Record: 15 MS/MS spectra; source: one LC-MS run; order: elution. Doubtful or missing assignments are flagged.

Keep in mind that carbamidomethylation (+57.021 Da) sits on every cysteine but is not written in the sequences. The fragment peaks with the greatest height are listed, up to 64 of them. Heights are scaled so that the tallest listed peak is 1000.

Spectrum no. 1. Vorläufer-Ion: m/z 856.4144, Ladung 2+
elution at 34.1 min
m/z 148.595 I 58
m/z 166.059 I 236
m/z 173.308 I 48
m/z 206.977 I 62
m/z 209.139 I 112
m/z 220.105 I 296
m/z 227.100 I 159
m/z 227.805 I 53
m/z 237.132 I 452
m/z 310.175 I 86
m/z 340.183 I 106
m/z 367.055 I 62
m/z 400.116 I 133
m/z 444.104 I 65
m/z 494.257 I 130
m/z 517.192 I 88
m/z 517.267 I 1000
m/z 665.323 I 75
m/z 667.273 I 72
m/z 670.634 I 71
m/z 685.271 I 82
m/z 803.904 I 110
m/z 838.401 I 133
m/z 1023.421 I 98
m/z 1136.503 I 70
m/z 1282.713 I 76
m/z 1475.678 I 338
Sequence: VHPEIINEN(+0.98)GNPSYK [0.80] / VHPEIIN(+0.98)ENGNPSYK [0.10]
Annotation, assuming the first:
ion	m/z
a2	209.139
b2	237.132
y2	310.175
int(PEI)	340.183
y4	494.257
y6	665.323
y9	1023.421
y10	1136.503
y13	1475.678

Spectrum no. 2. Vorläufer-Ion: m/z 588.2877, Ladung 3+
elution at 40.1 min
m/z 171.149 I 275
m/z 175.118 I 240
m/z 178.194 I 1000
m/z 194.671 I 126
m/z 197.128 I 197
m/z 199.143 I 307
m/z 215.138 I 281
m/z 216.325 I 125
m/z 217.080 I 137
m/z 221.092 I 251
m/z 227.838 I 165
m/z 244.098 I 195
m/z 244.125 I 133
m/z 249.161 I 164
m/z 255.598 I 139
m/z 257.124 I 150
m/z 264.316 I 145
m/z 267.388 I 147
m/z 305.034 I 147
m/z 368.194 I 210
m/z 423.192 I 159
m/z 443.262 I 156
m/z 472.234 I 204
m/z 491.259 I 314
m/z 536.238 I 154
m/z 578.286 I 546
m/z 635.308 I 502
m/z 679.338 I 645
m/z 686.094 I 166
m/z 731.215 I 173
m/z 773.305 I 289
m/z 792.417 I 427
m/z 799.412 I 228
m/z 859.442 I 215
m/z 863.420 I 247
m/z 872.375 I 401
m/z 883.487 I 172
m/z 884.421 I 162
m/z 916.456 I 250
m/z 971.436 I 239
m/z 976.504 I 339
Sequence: YGADKDVVVLTSSQTR with an aluminium ion in place of three protons (+23.958 Da); the site is not settled [0.90]
Annotation:
ion	m/z
y1	175.118
b2	221.092
y4	491.259
y5	578.286
y6	679.338
b7	773.305
y7	792.417
b8	872.375
b9	971.436

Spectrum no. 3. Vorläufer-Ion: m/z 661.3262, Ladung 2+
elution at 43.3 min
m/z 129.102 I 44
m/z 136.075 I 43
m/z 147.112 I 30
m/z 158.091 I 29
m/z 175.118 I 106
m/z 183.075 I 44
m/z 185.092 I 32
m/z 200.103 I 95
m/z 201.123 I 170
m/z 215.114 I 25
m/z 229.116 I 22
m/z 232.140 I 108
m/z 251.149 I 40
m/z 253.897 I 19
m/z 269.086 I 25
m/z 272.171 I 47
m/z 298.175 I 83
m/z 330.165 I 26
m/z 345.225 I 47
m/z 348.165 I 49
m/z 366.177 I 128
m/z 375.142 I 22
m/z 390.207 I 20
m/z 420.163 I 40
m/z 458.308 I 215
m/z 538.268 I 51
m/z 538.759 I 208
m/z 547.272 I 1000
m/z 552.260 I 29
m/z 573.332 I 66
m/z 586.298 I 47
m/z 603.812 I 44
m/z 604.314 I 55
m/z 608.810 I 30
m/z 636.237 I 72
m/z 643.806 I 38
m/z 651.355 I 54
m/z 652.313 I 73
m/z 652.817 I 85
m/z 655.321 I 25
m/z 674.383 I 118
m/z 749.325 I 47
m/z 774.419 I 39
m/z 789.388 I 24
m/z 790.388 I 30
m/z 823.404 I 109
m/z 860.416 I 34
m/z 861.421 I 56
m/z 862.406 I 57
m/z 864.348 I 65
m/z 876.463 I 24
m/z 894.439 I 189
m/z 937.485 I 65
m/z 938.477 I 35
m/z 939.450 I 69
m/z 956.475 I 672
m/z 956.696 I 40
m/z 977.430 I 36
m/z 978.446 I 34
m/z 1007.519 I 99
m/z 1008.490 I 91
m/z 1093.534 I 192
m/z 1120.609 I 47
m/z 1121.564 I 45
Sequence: DLHD(-18.01)ANTDLIGR [0.85] / something unlisted [0.15]
Share of listed intensity explained: 68%
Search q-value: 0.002
Residues whose order the peaks leave open: D4-N6
Annotation:
ion	m/z
y1-NH3	158.091
y1	175.118
a2	201.123
y2-NH3	215.114
b2	229.116
y2	232.140
int(LH)	251.149
int(TDL)	330.165
y3	345.225
b3-H2O	348.165
b3	366.177
int(HD(-18.01)AN)	420.163
y4	458.308
y10-H2O^2+	538.268
y10-NH3^2+	538.759
y10^2+	547.272
y5	573.332
y11^2+	603.812
y11^2+ 13C	604.314
precursor-H2O^2+	652.313
precursor-NH3^2+	652.817
y6	674.383
b7	749.325
b8	864.348
y9-H2O	938.477
y9-NH3	939.450
y9	956.475
b9	977.430
y10	1093.534

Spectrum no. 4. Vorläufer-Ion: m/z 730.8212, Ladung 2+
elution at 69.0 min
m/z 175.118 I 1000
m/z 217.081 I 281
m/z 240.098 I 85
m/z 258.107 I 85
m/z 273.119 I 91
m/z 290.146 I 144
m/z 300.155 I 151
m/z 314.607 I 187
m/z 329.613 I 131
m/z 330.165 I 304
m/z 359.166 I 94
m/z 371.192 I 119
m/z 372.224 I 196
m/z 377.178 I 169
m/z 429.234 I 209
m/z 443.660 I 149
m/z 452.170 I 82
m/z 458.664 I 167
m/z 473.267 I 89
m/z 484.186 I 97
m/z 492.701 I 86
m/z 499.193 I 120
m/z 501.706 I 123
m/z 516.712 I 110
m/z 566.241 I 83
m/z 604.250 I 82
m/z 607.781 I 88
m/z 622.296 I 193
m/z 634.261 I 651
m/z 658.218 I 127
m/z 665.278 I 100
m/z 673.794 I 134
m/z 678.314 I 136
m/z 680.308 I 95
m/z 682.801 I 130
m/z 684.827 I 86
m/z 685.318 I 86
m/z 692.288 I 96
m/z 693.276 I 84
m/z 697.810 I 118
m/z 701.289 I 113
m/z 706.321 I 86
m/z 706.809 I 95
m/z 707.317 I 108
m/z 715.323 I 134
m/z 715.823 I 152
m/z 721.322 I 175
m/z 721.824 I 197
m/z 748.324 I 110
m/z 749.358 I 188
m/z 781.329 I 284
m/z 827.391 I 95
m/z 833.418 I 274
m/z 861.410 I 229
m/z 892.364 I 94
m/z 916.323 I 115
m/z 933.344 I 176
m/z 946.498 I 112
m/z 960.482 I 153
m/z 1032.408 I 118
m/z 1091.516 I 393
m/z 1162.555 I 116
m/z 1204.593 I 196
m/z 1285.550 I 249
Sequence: no reliable match

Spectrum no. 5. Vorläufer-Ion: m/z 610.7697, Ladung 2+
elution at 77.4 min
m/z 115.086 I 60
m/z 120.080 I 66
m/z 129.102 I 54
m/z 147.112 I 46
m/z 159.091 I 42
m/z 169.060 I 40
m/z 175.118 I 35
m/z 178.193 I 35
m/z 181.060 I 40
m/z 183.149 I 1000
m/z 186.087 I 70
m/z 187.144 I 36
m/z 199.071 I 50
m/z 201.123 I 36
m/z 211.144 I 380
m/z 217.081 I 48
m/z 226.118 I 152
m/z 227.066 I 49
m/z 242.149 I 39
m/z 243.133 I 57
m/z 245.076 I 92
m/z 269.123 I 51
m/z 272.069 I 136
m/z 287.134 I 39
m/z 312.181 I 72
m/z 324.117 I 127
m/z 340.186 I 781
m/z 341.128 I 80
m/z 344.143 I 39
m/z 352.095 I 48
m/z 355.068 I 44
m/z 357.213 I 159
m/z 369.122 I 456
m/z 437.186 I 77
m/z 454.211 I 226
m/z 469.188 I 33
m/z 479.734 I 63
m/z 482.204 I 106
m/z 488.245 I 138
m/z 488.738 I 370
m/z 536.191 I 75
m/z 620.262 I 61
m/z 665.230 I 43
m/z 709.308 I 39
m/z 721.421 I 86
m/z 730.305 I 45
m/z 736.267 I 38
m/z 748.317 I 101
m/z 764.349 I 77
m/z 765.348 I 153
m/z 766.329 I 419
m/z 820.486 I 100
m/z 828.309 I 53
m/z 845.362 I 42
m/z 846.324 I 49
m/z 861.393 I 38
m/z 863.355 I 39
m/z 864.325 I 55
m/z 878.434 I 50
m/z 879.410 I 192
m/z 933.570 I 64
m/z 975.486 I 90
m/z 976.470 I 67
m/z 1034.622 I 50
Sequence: EDPLGEAQPQI plus an aluminium ion in place of three protons (+23.958 Da), site not determined [0.90]
Annotation:
ion	m/z
a2	217.081
b2-H2O	227.066
y2-H2O	242.149
y2-NH3	243.133
b2	245.076
b3-H2O	324.117
y3-NH3	340.186
y3	357.213
int(PLGE(+23.96)AQ)	620.262
b6	665.230
y6	709.308
b7	736.267
y7-H2O	748.317
y7	766.329
b8-H2O	846.324
y8-H2O	861.393
b8	864.325
y8	879.410
y9	976.470

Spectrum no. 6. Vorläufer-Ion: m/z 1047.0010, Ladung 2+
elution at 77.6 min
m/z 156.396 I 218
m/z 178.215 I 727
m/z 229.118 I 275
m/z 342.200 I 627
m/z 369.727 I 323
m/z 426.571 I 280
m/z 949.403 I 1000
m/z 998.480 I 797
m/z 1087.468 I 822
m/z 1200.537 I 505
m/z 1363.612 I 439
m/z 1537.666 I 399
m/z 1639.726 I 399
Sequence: unknown

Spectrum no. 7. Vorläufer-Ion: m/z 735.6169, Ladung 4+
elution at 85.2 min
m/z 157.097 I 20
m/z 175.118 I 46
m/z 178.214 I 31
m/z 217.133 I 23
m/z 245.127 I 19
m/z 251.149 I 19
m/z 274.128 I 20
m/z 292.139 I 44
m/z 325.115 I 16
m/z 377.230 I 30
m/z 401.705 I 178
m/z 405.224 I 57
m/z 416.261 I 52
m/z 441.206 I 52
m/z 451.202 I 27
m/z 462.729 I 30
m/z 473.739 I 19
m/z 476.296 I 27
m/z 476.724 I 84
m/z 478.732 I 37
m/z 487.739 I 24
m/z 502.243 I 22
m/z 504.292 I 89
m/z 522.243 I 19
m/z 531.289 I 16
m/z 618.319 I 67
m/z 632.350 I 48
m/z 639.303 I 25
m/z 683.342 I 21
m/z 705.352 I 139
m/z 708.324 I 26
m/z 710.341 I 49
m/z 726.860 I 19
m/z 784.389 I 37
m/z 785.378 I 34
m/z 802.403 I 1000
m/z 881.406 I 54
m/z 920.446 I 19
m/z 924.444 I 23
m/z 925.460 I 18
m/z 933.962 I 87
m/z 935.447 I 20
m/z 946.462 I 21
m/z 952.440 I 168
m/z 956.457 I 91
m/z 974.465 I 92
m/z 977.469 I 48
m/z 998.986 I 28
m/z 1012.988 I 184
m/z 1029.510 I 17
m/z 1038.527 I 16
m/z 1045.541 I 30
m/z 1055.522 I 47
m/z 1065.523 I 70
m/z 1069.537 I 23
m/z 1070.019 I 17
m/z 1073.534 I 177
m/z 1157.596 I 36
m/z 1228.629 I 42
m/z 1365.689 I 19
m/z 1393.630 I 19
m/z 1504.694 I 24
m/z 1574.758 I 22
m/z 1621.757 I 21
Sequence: GPHLVQSD(-18.01)GTVPFWAHAGNAIPSSDQIR [0.50] / GPHLVQSDGT(-18.01)VPFWAHAGNAIPSSDQIR [0.20] / GPHLVQS(-18.01)DGTVPFWAHAGNAIPSSDQIR [0.20]
Annotation, assuming the first:
ion	m/z
y1	175.118
int(PF-CO)	217.133
int(PF)	245.127
int(HL)	251.149
b3-H2O	274.128
b3	292.139
a4	377.230
y7^2+	401.705
b4	405.224
y3	416.261
a5	476.296
b10-H2O^2+	478.732
b10^2+	487.739
int(PFWA)	502.243
b5	504.292
y4	531.289
y5	618.319
b6	632.350
int(PFWAH)	639.303
y13^2+	683.342
y6	705.352
int(PFWAHA)	710.341
y7-H2O	784.389
y7-NH3	785.378
y7	802.403
b18^2+	920.446
y17-NH3^2+	925.460
y17^2+	933.962
b10-H2O	956.457
b10	974.465
b19^2+	977.469
b20^2+	1012.988
a11	1045.541
b11-H2O	1055.522
b21^2+	1069.537
b11	1073.534
y11	1157.596
y12	1228.629
y13	1365.689
b15	1574.758

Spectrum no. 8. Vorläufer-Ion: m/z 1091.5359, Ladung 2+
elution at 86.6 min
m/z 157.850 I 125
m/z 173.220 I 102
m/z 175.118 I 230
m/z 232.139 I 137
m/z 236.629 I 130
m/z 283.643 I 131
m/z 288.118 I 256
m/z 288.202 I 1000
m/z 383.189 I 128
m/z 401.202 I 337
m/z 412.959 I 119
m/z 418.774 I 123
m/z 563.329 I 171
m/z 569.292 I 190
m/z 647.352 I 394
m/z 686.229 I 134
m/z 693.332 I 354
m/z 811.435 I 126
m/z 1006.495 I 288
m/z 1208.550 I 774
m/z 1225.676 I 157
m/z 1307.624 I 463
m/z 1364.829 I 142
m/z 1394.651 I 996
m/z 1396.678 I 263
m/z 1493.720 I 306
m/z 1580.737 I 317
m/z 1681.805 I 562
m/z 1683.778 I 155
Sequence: LSEAVTSVSVSDEAITQTMGR selected as M+1 [0.99]
Share of listed intensity explained: 56%
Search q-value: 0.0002
Residues whose order the peaks leave open: L1-A4, T6-S7, S11-D12, E13-I15, T16-M19
Annotation:
ion	m/z
y1	175.118
y2	232.139
int(SEA)	288.118
b4-H2O	383.189
b4	401.202
y6	693.332
y9	1006.495
y11	1208.550
y12	1307.624
y13	1394.651
y14	1493.720
y16	1681.805

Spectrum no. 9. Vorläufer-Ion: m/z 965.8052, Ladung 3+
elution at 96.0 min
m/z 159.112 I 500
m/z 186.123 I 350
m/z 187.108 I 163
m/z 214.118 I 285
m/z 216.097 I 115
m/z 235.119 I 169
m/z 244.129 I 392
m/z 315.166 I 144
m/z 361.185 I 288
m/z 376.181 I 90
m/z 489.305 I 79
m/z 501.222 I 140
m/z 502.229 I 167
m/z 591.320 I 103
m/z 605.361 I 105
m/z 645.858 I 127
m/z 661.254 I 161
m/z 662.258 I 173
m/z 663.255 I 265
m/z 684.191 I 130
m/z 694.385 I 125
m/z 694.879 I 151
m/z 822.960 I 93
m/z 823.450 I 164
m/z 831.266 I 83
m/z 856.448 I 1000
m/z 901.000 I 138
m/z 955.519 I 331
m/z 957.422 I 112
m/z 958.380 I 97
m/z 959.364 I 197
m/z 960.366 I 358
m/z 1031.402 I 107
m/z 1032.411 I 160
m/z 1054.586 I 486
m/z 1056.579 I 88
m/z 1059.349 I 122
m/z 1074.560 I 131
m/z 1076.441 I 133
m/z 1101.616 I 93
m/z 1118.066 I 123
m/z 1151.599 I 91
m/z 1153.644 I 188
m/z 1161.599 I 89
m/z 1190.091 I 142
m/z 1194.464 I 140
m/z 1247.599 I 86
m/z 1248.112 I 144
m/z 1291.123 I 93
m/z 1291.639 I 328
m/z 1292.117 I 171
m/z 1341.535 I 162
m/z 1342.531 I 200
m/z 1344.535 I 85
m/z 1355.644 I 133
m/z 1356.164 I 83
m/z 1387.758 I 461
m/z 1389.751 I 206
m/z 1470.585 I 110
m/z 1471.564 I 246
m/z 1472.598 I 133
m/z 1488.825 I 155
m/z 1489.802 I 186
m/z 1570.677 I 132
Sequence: SVGASDGSSW(+31.99)EGVGVTPHVVVPAEEALAR [0.85] / something unlisted [0.15]
Share of listed intensity explained: 46%
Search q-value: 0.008
Residues whose order the peaks leave open: S1-V2, W10-E11, G12-V13, G14-V15, P22-R29
Annotation:
ion	m/z
a2	159.112
b2	187.108
int(GVG)	214.118
int(GAS)	216.097
int(PH)	235.119
b3	244.129
b4	315.166
y12^2+	645.858
y13^2+	694.385
y16^2+	822.960
y8	856.448
y18^2+	901.000
y9	955.519
y10	1054.586
y20^2+	1074.560
y21^2+	1118.066
y11	1153.644
y22^2+	1161.599
y23^2+	1190.091
y24^2+	1247.599
y25^2+	1291.123
y13	1387.758
y14	1488.825

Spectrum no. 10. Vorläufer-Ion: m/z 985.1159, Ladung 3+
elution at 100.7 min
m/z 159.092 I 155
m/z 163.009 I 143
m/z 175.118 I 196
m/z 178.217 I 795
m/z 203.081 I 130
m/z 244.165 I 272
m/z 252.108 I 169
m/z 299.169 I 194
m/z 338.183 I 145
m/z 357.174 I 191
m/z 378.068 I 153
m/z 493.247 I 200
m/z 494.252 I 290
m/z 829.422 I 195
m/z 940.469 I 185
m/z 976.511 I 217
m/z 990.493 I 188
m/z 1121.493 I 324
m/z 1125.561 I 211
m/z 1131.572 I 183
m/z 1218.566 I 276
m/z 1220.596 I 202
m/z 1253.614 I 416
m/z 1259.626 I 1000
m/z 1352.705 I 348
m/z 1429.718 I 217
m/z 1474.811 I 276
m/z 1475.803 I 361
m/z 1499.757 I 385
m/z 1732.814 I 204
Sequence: SIHPDMPDLDVPAWCSSSQEFVAAHR selected as M+1 [0.90]
Share of listed intensity explained: 23%
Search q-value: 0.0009
Residues whose order the peaks leave open: S1-H3, P4-D10, P12-C15, S17-Q19, E20-H25
Annotation:
ion	m/z
imm(W)	159.092
y1	175.118
b3	338.183
y7	829.422
y8-NH3	940.469
b10	1121.493
y10	1131.572
y11	1218.566
y15	1732.814

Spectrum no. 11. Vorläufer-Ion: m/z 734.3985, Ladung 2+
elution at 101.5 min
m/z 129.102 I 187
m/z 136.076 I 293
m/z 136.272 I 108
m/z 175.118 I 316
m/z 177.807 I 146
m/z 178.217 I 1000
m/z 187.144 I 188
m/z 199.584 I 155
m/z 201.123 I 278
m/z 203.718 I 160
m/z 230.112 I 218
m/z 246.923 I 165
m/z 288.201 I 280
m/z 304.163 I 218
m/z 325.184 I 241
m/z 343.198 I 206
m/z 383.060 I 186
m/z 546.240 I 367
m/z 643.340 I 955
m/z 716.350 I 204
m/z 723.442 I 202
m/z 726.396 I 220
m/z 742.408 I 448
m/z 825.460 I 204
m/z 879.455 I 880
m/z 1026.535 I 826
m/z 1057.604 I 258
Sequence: ITQVFHVPLEER [0.99]
Share of listed intensity explained: 55%
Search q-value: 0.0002
Residues whose order the peaks leave open: I1-Q3, P8-E10
Annotation:
ion	m/z
y1	175.118
a2	187.144
int(TQ)	230.112
y2	304.163
b3-H2O	325.184
b3	343.198
y5	643.340
b6	726.396
y6	742.408
b7	825.460
y7	879.455
y8	1026.535

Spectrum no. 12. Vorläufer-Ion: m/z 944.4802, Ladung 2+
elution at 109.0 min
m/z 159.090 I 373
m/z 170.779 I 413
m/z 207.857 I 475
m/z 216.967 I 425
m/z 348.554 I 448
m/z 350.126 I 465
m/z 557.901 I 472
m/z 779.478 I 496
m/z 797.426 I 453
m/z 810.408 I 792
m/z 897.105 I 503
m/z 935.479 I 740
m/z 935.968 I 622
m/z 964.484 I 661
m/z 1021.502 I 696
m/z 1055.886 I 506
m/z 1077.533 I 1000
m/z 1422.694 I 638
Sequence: PPATVSAATAGPGPGFGFASK [0.60] / something unlisted [0.40]
Annotation:
ion	m/z
y8	810.408
precursor-H2O^2+	935.479
precursor-NH3^2+	935.968
y10	964.484
y11	1021.502
y16	1422.694

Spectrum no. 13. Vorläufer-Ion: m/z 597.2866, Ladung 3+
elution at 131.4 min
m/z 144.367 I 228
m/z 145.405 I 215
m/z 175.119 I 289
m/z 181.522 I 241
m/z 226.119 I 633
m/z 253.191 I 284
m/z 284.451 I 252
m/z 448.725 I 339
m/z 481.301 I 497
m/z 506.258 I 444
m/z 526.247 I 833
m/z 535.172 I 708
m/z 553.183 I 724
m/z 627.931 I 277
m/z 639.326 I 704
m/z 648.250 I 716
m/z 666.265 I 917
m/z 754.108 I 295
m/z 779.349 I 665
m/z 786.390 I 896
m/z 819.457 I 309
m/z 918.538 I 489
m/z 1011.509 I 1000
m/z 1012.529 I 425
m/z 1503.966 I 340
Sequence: CHGN(-17.03)TLLPQFLGMYR [0.70] / something unlisted [0.30]
Annotation:
ion	m/z
y1	175.119
int(PQ)	226.119
y8^2+	506.258
y4	526.247
b5-H2O	535.172
b5	553.183
y5	639.326
b6-H2O	648.250
b6	666.265
b7	779.349
y6	786.390
y8	1011.509

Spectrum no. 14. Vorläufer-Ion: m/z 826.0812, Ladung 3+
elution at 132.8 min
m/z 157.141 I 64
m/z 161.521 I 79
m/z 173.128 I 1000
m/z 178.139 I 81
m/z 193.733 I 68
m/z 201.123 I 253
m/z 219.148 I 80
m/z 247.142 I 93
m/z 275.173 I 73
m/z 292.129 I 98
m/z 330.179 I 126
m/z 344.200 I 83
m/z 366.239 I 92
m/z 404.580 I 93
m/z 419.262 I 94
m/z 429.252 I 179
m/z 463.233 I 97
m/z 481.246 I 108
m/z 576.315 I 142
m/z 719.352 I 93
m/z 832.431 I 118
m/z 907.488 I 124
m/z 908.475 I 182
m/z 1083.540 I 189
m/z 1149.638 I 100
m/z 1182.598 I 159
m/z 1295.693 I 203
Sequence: TVEDFAYGANILVNHLDESLQK [0.90]
Share of listed intensity explained: 57%
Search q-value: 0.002
Residues whose order the peaks leave open: T1-V2, E3-A6, Y7-I11, N14-H15, D17-L20, Q21-K22
Annotation:
ion	m/z
a2	173.128
b2	201.123
y2	275.173
int(AYG)	292.129
y6	719.352
y7	832.431
y16^2+	907.488
y9	1083.540
y10	1182.598
y11	1295.693

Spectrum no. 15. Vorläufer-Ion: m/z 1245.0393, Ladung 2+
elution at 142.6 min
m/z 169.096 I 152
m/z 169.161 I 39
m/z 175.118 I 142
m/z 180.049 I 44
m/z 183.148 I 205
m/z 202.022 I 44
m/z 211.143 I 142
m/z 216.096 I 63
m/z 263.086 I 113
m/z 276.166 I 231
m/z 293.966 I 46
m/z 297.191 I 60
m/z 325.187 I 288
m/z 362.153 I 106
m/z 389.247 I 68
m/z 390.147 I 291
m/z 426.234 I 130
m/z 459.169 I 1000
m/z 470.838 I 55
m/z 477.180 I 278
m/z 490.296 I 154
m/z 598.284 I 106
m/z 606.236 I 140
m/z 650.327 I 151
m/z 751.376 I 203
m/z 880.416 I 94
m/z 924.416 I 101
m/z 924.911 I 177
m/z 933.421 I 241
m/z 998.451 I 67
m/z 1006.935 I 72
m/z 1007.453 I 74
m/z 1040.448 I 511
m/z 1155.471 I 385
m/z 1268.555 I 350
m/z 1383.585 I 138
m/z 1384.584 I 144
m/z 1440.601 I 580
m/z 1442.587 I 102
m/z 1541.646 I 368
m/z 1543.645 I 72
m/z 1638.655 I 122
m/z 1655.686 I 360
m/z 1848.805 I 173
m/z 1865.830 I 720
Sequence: none found

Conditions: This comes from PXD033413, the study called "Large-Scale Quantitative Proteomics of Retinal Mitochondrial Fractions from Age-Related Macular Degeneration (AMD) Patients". The sample analysed here came from Homo sapiens. Proteolytic enzyme: trypsin. Instrument = Orbitrap Fusion Lumos.